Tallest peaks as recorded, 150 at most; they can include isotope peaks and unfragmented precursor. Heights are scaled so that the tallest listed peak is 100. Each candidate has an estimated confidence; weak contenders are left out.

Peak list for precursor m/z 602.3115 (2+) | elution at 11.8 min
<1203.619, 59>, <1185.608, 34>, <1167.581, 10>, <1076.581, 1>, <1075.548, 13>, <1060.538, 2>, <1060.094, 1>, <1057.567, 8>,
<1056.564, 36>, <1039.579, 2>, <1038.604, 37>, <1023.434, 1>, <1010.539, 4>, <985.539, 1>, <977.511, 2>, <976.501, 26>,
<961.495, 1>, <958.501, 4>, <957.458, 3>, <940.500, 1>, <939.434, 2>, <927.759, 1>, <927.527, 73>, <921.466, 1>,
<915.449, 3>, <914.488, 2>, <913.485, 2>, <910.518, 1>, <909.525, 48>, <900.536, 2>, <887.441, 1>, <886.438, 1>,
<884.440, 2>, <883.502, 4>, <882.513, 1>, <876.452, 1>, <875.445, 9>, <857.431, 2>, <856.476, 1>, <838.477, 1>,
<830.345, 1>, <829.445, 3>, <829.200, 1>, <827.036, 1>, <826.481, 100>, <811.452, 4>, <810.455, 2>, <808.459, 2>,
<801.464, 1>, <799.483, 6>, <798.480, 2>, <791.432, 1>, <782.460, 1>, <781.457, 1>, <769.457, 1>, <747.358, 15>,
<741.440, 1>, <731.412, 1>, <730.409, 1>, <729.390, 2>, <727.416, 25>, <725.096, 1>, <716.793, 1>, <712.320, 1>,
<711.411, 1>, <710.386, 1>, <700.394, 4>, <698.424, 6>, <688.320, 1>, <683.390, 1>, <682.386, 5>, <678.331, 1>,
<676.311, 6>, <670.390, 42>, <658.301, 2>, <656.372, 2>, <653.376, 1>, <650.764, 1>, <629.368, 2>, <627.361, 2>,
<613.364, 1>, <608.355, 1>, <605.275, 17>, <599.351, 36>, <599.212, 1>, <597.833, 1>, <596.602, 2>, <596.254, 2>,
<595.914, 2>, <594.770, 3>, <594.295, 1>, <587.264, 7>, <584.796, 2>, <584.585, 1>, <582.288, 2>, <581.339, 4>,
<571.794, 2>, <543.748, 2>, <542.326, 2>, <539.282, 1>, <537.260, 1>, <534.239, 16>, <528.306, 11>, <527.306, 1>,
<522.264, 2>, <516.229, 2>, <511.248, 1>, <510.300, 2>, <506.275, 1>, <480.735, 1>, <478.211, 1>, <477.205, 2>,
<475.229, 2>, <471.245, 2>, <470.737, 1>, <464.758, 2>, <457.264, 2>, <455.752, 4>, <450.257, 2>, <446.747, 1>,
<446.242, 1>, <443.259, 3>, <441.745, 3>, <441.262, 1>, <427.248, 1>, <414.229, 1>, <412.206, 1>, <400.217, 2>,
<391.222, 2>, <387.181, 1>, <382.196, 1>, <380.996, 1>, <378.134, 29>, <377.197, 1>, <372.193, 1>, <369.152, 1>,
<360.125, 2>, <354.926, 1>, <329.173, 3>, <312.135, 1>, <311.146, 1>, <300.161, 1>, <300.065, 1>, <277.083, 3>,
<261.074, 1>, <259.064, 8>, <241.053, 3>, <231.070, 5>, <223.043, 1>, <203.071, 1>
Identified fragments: {"455.752": "b(11)-NH3 2+", "510.300": "b(6)-H2O", "516.229": "y(5)-H2O", "528.306": "b(6)", "534.239": "y(5)", "581.339": "b(7)-H2O", "587.264": "y(6)-H2O", "599.351": "b(7)", "605.275": "y(6)", "658.301": "y(7)-H2O", "670.390": "b(8)", "676.311": "y(7)", "710.386": "b(9)-NH3", "727.416": "b(9)", "747.358": "y(8)", "798.480": "a(10)", "808.459": "b(10)-H2O", "826.481": "b(10)", "857.431": "y(9)-H2O", "875.445": "y(9)", "876.452": "y(9) iso1", "909.525": "b(11)-H2O", "927.527": "b(11)", "958.501": "y(10)-H2O", "976.501": "y(10)", "977.511": "y(10) iso1", "1056.564": "b(12)", "1057.567": "b(12) iso1", "1075.548": "y(11)", "1203.619": "p"}
Top candidate: GAVTKAAAGVTEE
Reliability: 0.99
Formula: C50H86N14O20; Calculated mass: 1202.6143 Da; Mass error: -4.8 ppm; Cleavages seen: 11 of 12; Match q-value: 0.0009; Protein: Uterine Lumin Expressed/locailized (ule-3, Q18947); Protein positions: 271-283

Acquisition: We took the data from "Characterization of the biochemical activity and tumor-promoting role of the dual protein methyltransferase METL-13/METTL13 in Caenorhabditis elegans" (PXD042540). Source species: Caenorhabditis elegans. Proteolytic enzyme: Glu-C.